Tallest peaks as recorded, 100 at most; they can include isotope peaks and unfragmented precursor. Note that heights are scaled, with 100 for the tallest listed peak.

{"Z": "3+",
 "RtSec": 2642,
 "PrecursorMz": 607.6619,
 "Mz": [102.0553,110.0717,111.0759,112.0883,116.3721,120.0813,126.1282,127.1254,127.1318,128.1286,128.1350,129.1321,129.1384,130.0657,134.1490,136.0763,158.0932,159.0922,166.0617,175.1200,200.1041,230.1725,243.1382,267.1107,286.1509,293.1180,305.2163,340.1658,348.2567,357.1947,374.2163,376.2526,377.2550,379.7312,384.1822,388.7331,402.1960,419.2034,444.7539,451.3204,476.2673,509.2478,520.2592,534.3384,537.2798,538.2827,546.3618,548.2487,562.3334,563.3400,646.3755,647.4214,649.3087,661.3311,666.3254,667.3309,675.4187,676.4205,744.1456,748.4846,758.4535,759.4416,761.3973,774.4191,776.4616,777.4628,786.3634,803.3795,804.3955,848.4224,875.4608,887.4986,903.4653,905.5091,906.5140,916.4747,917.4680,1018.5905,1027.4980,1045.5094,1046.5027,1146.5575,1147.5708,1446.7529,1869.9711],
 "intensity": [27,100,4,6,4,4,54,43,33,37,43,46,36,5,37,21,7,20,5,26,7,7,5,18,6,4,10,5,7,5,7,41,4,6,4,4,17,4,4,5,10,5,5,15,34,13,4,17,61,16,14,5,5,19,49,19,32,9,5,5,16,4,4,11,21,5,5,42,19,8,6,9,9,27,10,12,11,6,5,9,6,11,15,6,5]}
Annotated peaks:
102.0553  immonium E
110.0717  immonium H
111.0759  immonium H 13C
112.0883  immonium R-NH3
126.1282  reporter
127.1254  reporter
127.1318  reporter
128.1286  reporter
128.1350  reporter
129.1321  reporter
129.1384  reporter
134.1490  reporter
136.0763  immonium Y
158.0932  y1-NH3
159.0922  immonium W
175.1200  y1
200.1041  int AQ
267.1107  int HE
286.1509  y2-NH3
305.2163  intact tag
348.2567  a1
374.2163  y3
376.2526  b1
377.2550  b1 13C
402.1960  y6 2+
520.2592  y4-NH3
534.3384  a2
537.2798  y4
538.2827  y4 13C
562.3334  b2
563.3400  b2 13C
647.4214  a3
666.3254  y5
667.3309  y5 13C
675.4187  b3
676.4205  b3 13C
758.4535  b4-H2O
776.4616  b4
777.4628  b4 13C
786.3634  y6-NH3
803.3795  y6
887.4986  b5-H2O
905.5091  b5
906.5140  b5 13C
916.4747  y7
1018.5905  b6
1027.4980  y8-H2O
1045.5094  y8
1146.5575  y9
1147.5708  y9 13C
Peptide candidates:
- (tmtpro)-AWLTEIHEYAQR, probability 99%
Modifications: a TMTpro tag on the N-terminus | Elemental formula: C77[13C]7H126N20[15N]2O23 | Theoretical neutral mass: 1819.9542 Da | Mass error: +5.3 ppm | Share of listed intensity explained: 82% | Bonds covered: 10 of 11 | Protein match: Ras-related protein Rab-37 (Rab37, Q9JKM7) | Measured neutral mass: 1819.964 Da | Order not shown by the fragments: A10-Q11

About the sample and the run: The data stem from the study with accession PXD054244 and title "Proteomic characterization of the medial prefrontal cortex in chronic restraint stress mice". The sample under study is from Mus musculus. Peptides were generated by digestion with trypsin. Tandem mass spectra were obtained on Orbitrap Fusion Lumos.